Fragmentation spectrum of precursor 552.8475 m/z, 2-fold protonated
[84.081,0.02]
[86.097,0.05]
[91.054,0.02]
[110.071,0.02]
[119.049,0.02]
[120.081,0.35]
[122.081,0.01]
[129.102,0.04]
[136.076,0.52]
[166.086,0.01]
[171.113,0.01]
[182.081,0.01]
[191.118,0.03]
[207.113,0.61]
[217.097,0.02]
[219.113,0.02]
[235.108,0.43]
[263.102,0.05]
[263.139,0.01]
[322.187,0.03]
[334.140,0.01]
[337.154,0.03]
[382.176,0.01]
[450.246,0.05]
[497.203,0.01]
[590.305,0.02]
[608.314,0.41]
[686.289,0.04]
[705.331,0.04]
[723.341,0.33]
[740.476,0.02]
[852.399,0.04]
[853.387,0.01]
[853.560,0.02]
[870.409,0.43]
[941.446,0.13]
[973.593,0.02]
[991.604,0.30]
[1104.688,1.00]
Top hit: YAITRVLRL
Confidence: good, 90%
Calculated monoisotopic mass: 1103.6815 Da
Error: -1.0 ppm
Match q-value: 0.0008
Source protein: Acyl-CoA dehydrogenase family member 11 (ACAD11, Q709F0)
Measured neutral mass: 1103.680 Da
Order not shown by the fragments: Y1-A2, I3-R8
Explained peaks: b2 at 235.108, b8 at 973.593, y6-NH3 at 740.476, y7-NH3 at 853.560, b2-H2O at 217.097, a2 at 207.113, parent at 1104.688, immonium L/I at 86.097, immonium Y at 136.076

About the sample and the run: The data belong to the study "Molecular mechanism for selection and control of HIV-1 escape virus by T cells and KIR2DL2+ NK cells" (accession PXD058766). Organisms in this study: Homo sapiens and Human immunodeficiency virus 1. Sample details: strain: CD4.221-C*12:02; material: B lymphoblastoid cells; treatment: HIV-1 NL4-3 PolV472A infection; genotype: virus Pol V472A mutant; time: 3 days post infection; extract: HLA class I peptides (W6/32 immunoprecipitation); fraction: odd fraction pool. The spectra come from peptides that were not subjected to protease digestion. Acquisition instrument: Q Exactive HF.